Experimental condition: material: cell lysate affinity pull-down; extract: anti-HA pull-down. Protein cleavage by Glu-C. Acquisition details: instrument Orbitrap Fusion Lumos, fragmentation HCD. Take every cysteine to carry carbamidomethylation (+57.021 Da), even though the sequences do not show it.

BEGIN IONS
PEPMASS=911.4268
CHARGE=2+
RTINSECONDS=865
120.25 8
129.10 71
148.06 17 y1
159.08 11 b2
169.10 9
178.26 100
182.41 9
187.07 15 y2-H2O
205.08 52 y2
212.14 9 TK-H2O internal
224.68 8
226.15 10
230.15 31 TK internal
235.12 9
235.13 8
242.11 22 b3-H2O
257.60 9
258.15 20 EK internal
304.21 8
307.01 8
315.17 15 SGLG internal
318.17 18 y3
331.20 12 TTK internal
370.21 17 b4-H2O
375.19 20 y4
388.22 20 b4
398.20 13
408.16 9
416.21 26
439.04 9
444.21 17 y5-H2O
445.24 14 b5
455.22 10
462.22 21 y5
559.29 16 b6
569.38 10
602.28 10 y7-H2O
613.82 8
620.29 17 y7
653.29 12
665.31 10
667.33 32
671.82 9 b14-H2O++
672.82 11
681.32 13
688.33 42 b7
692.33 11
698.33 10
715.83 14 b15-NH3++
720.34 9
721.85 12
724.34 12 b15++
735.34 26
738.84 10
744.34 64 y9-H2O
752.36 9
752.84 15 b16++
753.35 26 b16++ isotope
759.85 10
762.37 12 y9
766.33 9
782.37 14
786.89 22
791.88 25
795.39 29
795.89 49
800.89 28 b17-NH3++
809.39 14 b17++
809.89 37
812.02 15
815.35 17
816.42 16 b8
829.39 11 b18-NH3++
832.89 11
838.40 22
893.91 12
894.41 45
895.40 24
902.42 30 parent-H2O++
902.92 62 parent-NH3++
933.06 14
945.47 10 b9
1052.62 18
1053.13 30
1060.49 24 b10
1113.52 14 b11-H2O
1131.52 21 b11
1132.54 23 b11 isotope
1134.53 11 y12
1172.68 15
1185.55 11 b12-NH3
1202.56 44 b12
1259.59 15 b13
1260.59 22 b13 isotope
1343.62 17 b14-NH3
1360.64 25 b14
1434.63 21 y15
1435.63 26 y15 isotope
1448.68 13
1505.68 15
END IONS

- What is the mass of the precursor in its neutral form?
  1820.839 Da, calculated as (m/z − 1.00728) × 2.

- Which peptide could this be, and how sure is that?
  GTTKGNEKEDAAGTSGLGE - 99%

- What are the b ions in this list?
  b2, b4, b5, b6, b7, b8, b9, b10, b11, b12, b13, b14, b15, b16 and b17.